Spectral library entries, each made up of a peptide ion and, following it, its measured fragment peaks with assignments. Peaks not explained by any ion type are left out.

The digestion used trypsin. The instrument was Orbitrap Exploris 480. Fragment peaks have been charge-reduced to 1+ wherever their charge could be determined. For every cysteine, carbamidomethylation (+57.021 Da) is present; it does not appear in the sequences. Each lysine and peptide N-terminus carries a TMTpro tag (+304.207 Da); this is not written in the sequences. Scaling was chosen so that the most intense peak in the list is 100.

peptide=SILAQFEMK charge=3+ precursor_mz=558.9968
<pre>
120.08;100 (F immonium)
249.12;9 (internal-FE-CO)
277.12;17 (internal-FE)
305.21;11 (whole tag)
392.25;17 (b1)
451.32;57 (y1)
505.33;77 (b2)
582.36;47 (y2)
618.41;76 (b3)
689.45;39 (b4)
711.40;18 (y3)
817.51;22 (b5)
858.47;16 (y4)
</pre>
Confidence in the match: very high, 99%

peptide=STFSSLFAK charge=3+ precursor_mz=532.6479
<pre>
120.08;100 (F immonium)
305.21;9 (whole tag)
392.25;5 (b1)
451.32;82 (y1)
475.28;7 (b2-H2O)
493.29;25 (b2)
522.36;45 (y2)
612.37;3 (a3)
640.36;11 (b3)
669.42;22 (y3)
709.38;11 (b4-H2O)
727.39;10 (b4)
786.43;5 (a5)
796.42;40 (b5-H2O)
814.42;26 (b5)
909.50;5 (b6-H2O)
927.51;6 (b6)
</pre>
Confidence in the match: very high, 99%

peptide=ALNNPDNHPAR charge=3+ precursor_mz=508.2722
<pre>
110.07;56 (H immonium)
175.12;27 (y1)
213.09;11 (internal-PD)
246.16;7 (y2)
305.21;20 (whole tag)
326.18;7 (y3-NH3)
327.13;7 (internal-NPD)
343.21;100 (y3)
348.26;36 (a1)
376.25;92 (b1)
403.70;7 (y7 2+)
480.27;20 (y4)
489.33;69 (b2)
577.28;7 (y5-NH3)
594.31;85 (y5)
603.38;93 (b3)
689.42;9 (a4)
700.40;7 (b4-NH3)
709.34;26 (y6)
717.42;31 (b4)
806.39;66 (y7)
</pre>
Confidence in the match: very high, 99%